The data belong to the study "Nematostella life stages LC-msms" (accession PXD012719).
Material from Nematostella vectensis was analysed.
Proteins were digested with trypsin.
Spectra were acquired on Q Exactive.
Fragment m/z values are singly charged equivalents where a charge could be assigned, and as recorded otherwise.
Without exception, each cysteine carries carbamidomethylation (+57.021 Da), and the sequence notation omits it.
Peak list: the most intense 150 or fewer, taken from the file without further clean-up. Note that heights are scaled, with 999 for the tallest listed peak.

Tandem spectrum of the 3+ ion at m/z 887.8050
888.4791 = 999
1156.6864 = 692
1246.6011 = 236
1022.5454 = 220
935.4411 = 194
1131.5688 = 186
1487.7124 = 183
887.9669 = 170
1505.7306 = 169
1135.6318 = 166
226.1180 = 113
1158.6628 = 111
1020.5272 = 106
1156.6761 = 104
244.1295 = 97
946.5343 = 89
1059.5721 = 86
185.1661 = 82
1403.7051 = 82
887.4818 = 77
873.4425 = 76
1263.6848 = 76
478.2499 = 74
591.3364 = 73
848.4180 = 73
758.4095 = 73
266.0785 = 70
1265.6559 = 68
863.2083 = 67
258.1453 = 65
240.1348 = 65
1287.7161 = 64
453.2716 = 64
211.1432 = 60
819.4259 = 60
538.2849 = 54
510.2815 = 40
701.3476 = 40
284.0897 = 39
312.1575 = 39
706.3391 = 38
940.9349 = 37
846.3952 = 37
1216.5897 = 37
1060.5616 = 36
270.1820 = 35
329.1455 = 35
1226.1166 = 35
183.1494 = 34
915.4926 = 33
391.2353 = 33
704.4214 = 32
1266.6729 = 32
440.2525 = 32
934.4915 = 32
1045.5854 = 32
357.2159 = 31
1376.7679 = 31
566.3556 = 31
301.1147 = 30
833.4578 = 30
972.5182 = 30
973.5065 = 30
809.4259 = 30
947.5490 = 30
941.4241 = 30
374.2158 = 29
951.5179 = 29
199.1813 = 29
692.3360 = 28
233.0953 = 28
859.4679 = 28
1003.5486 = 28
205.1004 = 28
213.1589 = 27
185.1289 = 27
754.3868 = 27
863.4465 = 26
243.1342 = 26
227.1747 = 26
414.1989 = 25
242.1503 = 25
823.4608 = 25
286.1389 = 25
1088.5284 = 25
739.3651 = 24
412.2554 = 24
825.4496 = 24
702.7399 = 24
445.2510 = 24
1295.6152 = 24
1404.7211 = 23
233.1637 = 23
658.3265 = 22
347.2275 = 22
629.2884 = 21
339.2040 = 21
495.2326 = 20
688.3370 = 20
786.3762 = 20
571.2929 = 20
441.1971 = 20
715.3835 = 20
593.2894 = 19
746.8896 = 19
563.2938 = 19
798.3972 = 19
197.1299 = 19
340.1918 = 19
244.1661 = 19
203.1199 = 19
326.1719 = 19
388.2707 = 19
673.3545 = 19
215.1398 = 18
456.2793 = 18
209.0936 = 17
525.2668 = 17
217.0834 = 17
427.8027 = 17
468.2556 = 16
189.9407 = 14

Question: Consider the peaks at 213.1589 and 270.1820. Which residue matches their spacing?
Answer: They sit 57.0231 apart, and that matches glycine (G) (residue mass 57.0215).

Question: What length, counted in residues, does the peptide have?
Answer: The peptide is 23 residues long.

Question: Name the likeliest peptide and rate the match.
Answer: VIGMHYFSPVDKMPLLEIITTEK (prob. 99%)

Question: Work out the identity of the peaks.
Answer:
y4 478.2499
y5 591.3364
y6 704.4214
y7 833.4578
y8 946.5343
y10 1156.6864
y11 1287.7161
b2 213.1589
b3 270.1820
b5 538.2849
b6 701.3476
b7 848.4180
b8 935.4411
b10 1131.5688
b11 1246.6011
b13 1505.7306
y2-H2O 258.1453
y17-NH3²⁺ 972.5182
b13-H2O 1487.7124
a2 185.1661
a6 673.3545
int PL-CO 183.1494
int PV 197.1299
int LL-CO 199.1813
int PL 211.1432
int IT 215.1398
int LL 227.1747
int LE 243.1342
int DK 244.1295
int PVD 312.1575
int PVDK 440.2525
int PLLE 453.2716
int PLLEI 566.3556
int PVDKM 571.2929

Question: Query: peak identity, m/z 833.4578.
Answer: The peak at m/z 833.4578 comes from y7, that is, the last 7 residues (EIITTEK), charge 1+.

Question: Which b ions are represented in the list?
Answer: b2, b3, b5, b6, b7, b8, b10, b11 and b13.

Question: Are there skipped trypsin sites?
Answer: missed=1; after K12.

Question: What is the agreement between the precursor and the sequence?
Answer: Computed m/z 887.8059, giving -1.0 ppm error.